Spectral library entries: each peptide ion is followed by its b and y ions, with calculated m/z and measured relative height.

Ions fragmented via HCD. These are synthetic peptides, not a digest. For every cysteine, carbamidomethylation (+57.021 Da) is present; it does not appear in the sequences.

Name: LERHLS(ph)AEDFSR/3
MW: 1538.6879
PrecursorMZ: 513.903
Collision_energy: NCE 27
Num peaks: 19
175.119 150 y1+
243.134 90 b2+
262.151 110 y2+
268.651 230 b4++
325.193 440 b5++
399.235 150 b3+
408.692 120 b6++
409.219 480 y3+
444.210 50 b7++
508.732 130 b8++
524.246 679 y4+
536.294 999 b4+
566.245 220 b9++
571.237 80 y9++
649.288 200 y10++
653.289 509 y5+
713.809 160 y11++
724.326 480 y6+
891.324 170 y7+

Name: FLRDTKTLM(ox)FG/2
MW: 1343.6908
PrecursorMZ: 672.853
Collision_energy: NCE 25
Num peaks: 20
223.108 159 y2+
261.160 45 b2+
370.143 477 y3+
417.261 91 b3+
483.227 114 y4+
488.285 114 b8++
532.288 272 b4+
561.802 999 b9++
584.275 114 y5+
599.318 68 y10++
633.336 136 b5+
635.337 863 b10++
712.370 45 y6+
761.430 386 b6+
813.417 159 y7+
862.478 204 b7+
928.444 45 y8+
975.562 568 b8+
1084.546 45 y9+
1122.598 68 b9+

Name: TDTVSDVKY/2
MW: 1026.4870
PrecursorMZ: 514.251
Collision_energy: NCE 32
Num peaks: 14
182.081 280 y1+
217.082 999 b2+
310.176 909 y2+
318.130 320 b3+
409.245 440 y3+
417.198 30 b4+
423.714 20 b8++
504.230 20 b5+
524.271 100 y4+
611.304 789 y5+
619.257 40 b6+
710.372 290 y6+
811.420 559 y7+
926.447 170 y8+

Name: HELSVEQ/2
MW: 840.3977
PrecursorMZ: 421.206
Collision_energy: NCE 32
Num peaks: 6
147.076 999 y1+
267.109 928 b2+
380.193 316 b3+
467.225 449 b4+
566.293 204 b5+
695.336 214 b6+

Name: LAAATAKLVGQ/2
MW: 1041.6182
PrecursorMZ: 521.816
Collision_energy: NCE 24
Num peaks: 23
147.076 190 y1+
185.128 999 b2+
204.098 609 y2+
256.166 589 b3+
303.166 80 y3+
327.203 270 b4+
358.719 50 y7++
394.237 30 y8++
416.250 40 y4+
428.250 100 b5+
429.756 100 y9++
465.274 50 y10++
499.287 70 b6+
544.345 180 y5+
615.382 390 y6+
627.382 40 b7+
716.430 779 y7+
740.466 120 b8+
787.467 470 y8+
839.535 490 b9+
858.504 939 y9+
896.556 120 b10+
929.541 190 y10+

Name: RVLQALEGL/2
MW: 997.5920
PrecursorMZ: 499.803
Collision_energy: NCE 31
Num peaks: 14
132.102 490 y1+
189.123 569 y2+
249.163 110 b4++
256.177 20 b2+
284.682 90 b5++
318.166 50 y3+
341.224 30 b6++
369.261 70 b3+
431.250 10 y4+
497.319 290 b4+
568.357 999 b5+
681.441 769 b6+
810.483 969 b7+
867.505 430 b8+

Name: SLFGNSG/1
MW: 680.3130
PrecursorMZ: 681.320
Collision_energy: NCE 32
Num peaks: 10
163.071 240 y2+
201.123 999 b2+
277.114 280 y3+
334.136 120 y4+
348.192 220 b3+
405.213 160 b4+
481.204 450 y5+
519.256 80 b5+
594.288 30 y6+
606.288 60 b6+

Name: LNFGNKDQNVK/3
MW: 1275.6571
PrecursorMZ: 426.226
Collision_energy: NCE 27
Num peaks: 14
147.113 130 y1+
228.134 220 b2+
246.181 50 y2+
360.224 30 y3+
366.206 40 y6++
423.227 80 y7++
451.738 370 y8++
488.283 80 y4+
525.272 999 y9++
582.294 739 y10++
603.310 130 y5+
731.405 40 y6+
845.448 20 y7+
902.469 80 y8+

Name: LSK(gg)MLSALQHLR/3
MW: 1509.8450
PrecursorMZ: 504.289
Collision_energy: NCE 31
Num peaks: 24
175.119 330 y1+
201.123 300 b2+
213.135 70 y3++
277.164 90 y4++
288.203 240 y2+
333.706 180 y5++
369.224 190 y6++
412.741 310 y7++
425.262 809 y3+
443.261 130 b3+
469.283 250 y8++
534.803 490 y9++
553.320 999 y4+
574.302 200 b4+
655.872 470 y10++
666.405 430 y5+
687.386 60 b5+
699.388 949 y11++
737.442 270 y6+
774.418 90 b6+
824.474 709 y7+
845.455 250 b7+
937.558 360 y8+
1068.598 320 y9+